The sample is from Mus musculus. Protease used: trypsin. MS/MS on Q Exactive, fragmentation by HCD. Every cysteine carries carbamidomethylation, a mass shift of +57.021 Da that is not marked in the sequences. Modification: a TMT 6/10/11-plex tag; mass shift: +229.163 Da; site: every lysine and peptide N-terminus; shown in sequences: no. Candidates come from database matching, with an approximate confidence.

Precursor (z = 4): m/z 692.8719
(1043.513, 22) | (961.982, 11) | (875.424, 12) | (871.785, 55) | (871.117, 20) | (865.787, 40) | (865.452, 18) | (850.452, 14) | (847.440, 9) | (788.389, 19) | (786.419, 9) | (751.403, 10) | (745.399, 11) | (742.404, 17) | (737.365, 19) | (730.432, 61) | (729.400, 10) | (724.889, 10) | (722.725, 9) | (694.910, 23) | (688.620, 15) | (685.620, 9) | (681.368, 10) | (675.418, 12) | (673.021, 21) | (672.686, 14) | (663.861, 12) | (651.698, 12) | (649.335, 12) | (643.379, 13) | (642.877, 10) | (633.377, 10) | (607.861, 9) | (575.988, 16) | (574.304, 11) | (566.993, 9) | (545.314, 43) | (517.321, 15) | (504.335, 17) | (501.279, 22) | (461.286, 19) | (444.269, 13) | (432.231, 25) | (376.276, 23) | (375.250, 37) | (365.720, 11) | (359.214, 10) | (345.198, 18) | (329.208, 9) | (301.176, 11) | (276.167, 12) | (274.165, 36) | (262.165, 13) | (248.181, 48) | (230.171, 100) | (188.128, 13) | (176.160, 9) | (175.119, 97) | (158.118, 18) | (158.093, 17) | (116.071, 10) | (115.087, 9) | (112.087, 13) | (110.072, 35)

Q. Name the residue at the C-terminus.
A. Arginine, symbol R.

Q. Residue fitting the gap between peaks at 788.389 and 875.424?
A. Gap 87.035: serine (S), residue mass 87.032.

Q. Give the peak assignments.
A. 175.119 = y1+, 788.389 = y7+, 875.424 = y8+, 1043.513 = y10+, 865.452 = y14++, 345.198 = b1+, 432.231 = b2+, 545.314 = b3+, 729.400 = b5+, 786.419 = b6+, 649.335 = b10++, 575.988 = b12+++, 751.403 = b18+++, 158.093 = y1-NH3+, 517.321 = a3+, 688.620 = p-NH3++++, 112.087 = immonium R-NH3, 230.171 = tag ion

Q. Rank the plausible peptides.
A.
  DSLPSGPREEAKPASPSSVQDR | 99%